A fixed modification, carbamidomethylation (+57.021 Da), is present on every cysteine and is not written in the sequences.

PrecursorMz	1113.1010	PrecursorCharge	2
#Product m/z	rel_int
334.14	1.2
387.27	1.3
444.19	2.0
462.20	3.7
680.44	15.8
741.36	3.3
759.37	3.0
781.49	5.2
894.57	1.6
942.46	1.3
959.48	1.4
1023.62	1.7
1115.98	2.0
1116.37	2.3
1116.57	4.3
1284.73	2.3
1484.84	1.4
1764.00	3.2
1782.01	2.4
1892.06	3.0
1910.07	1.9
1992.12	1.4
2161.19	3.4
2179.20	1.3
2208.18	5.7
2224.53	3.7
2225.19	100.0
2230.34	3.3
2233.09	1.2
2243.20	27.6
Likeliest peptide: M[+15.9949]SVQPT[-18.0106]VSLGGFEITPPVVLR
Confidence in the match: long shot, 25%
Alternatives: M[+15.9949]SVQPTVS[-18.0106]LGGFEITPPVVLR [long shot, 10%]
Neutral mass: 2224.187 Da
Peak identities for the leading candidate:
b3+ 334.14
y3+ 387.27
b4-H2O+ 444.19
b4+ 462.20
y6+ 680.44
b7+ 741.36
y7+ 781.49
y8+ 894.57
y9+ 1023.62
y12+ 1284.73
y14+ 1484.84
y17+ 1764.00
y18+ 1892.06
precursor+ 2225.19

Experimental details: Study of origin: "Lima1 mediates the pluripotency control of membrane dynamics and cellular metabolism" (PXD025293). Species sampled: Mus musculus. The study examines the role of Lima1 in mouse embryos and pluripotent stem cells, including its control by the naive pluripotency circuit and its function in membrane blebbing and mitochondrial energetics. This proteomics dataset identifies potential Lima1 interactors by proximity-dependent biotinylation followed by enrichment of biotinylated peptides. Sample details: treatment: proximity-dependent biotinylation of Lima1 interactors; extract: anti-biotin antibody enrichment of biotinylated peptides. The sample was digested using trypsin. MS used: timsTOF Pro. Processing: isotope clusters collapsed and converted to charge 1; other peaks left as measured.